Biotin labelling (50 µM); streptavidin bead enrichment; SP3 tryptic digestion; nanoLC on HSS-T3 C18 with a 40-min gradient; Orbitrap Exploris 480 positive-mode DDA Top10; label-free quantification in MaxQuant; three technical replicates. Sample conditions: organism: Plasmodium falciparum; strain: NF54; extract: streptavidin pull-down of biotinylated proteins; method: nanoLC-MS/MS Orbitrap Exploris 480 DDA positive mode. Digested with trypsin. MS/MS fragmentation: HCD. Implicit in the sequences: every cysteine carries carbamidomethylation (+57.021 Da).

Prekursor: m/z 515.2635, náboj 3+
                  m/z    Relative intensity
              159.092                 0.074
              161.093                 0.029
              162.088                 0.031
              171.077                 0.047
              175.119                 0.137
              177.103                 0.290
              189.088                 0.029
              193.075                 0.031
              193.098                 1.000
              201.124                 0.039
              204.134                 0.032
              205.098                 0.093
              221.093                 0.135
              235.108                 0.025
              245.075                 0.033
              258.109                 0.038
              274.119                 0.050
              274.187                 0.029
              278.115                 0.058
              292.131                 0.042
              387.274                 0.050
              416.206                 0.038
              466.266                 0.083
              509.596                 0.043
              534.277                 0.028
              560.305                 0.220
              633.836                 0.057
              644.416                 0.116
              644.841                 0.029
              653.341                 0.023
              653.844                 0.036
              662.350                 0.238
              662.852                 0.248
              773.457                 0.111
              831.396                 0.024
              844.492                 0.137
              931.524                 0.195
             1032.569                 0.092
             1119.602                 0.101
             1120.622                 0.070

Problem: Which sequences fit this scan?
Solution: GYGFSTSAEKEIVR 0.99

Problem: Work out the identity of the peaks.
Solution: 161.093: ST-28 internal, 171.077: ST-18 internal, 175.119: y1, 177.103: GF-28 internal, 189.088: ST internal, 193.098: a2, 205.098: GF internal, 221.093: b2, 235.108: FS internal, 274.119: GFS-18 internal, 274.187: y2, 278.115: b3, 292.131: GFS internal, 387.274: y3, 466.266: y8(2+), 509.596: p-17(3+), 560.305: y10(2+), 633.836: y11(2+), 644.416: y5, 653.341: y12-18(2+), 653.844: y12-17(2+), 662.350: y12(2+), 662.852: y12(2+) isotope, 773.457: y6, 844.492: y7, 931.524: y8, 1032.569: y9, 1119.602: y10

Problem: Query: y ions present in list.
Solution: y1, y2, y3, y5, y6, y7, y8, y9, y10, y11 and y12.

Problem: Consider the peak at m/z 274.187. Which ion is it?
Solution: The peak at m/z 274.187 is the ion y2, which here means the last 2 residues (VR), charge 1+.

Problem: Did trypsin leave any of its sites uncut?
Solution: After K10; 1 in total.